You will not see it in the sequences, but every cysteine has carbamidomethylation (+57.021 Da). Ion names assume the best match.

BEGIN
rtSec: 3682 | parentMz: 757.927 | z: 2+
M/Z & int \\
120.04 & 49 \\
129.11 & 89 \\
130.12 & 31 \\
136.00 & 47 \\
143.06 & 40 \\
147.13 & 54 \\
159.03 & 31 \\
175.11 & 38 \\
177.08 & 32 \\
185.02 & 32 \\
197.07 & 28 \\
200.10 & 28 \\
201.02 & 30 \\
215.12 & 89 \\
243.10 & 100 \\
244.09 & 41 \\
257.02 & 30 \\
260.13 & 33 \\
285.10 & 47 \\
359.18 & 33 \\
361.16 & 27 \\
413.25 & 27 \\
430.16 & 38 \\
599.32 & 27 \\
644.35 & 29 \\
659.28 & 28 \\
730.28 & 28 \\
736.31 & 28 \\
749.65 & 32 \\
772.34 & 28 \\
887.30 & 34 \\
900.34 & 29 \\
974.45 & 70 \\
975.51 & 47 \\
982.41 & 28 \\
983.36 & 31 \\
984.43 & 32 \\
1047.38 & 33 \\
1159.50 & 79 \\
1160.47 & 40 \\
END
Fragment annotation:
ion	m/z
y1+ +K	147.13
y2+ +I	260.13
y3+ +V	359.18
y4+ +A	430.16
y6+ +TL	644.35
y7+ +Q	772.34
y8+ +D	887.30
y9+ +S	974.45
y11+ +GQ	1159.50
b2+ +EI	243.10
b4+ +IG	413.25
y1-H2O+	129.11
a2+	215.12
y9+ M+1	975.51
y11+ M+1	1160.47
Possible peptides:
1) EIIGQSDQTLAVIK (99%)
Modifications: none | Protein: Uncharacterized protein (A0A913XMC6) | Location: 412-425 | Organism: Exaiptasia diaphana | Observed mass: 1513.839 Da

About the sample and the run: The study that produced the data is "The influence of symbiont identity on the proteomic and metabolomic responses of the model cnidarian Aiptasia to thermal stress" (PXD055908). Source organism: Exaiptasia diaphana. Sample conditions: material: host tissue fraction (symbionts removed). Proteins were subjected to digestion with trypsin. The instrument was Orbitrap Fusion Lumos, and the fragmentation method was HCD. Fragment masses are of low resolution, good to about 0.5 m/z.